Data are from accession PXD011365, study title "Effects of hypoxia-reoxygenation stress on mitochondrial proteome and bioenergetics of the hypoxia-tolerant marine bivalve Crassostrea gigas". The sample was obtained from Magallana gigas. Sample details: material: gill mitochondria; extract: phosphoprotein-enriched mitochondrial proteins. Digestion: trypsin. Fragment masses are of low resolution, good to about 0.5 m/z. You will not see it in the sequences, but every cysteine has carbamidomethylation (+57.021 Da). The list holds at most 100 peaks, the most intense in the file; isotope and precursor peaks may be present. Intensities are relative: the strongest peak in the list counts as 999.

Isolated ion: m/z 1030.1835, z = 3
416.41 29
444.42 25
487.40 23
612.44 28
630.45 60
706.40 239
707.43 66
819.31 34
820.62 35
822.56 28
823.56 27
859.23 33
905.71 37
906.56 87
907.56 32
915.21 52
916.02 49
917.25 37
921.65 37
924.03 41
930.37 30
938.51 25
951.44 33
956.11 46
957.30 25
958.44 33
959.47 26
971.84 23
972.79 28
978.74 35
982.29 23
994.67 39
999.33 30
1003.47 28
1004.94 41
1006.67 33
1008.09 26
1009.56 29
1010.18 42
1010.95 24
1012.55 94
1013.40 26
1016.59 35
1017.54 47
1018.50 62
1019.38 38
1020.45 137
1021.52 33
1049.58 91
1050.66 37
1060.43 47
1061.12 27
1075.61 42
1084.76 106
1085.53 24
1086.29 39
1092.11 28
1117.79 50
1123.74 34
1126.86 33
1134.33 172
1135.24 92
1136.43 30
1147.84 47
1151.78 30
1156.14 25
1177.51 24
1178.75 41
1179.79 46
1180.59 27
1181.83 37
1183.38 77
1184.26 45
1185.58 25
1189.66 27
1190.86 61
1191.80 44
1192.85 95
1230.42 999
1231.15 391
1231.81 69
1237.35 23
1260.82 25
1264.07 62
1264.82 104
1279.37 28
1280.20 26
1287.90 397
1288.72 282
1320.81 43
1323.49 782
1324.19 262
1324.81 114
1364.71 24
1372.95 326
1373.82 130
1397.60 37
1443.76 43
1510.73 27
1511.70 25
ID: GVGMVADPENPLVLSVLHASSTAYSFSPDK (fairly high, 90%)
Error: +2.1 ppm | Intensity explained: 35% | Backbone bonds with an ion: 7 of 29 | Order taken from the database: G1-M4, P8-V16, H18-A19, S20-K30
Interpreted peaks:
1230.42 → y23++
1323.49 → y25++
1287.90 → y24++
1372.95 → y26++
1049.58 → b11-H2O
1050.66 → b11-H2O iso1
1397.60 → y13
1189.66 → y11
1510.73 → y14
1511.70 → y14 iso1